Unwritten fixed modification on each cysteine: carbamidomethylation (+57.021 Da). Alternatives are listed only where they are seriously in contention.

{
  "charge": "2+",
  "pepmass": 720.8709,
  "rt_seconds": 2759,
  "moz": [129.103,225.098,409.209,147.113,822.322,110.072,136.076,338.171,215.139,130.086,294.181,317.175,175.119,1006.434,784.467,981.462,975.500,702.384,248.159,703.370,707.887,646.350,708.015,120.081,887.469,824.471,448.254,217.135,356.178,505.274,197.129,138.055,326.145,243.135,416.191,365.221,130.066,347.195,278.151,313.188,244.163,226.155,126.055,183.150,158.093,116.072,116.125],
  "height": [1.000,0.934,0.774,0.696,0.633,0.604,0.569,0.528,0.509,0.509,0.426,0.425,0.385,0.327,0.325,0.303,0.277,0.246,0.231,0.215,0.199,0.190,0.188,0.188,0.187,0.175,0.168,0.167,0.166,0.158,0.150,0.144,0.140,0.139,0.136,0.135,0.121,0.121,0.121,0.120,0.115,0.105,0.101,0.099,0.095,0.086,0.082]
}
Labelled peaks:
- 147.113: y1
- 347.195: y3
- 225.098: b2
- 326.145: b3
- 981.462: b9
- 129.103: y1-H2O
- 130.086: y1-NH3
- 313.188: ALQ internal
- 110.072: H immonium
Candidate: SHTLDDALQIAEK - 98%
Precursor error: +1.1 ppm
Backbone bonds with an ion: 5 of 12
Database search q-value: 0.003
From protein: Microtubule-actin cross-linking factor 1 isoform X1 (LOC408779, A0A7M7MKD6)
Position in protein: 6665-6677
Residues whose order the peaks leave open: S1-H2, L4-Q9, A11-E12

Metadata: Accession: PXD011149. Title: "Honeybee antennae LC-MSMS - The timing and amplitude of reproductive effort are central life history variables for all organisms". The sample was taken from Apis mellifera. Protease for the digest: trypsin. Instrument of acquisition: Q Exactive.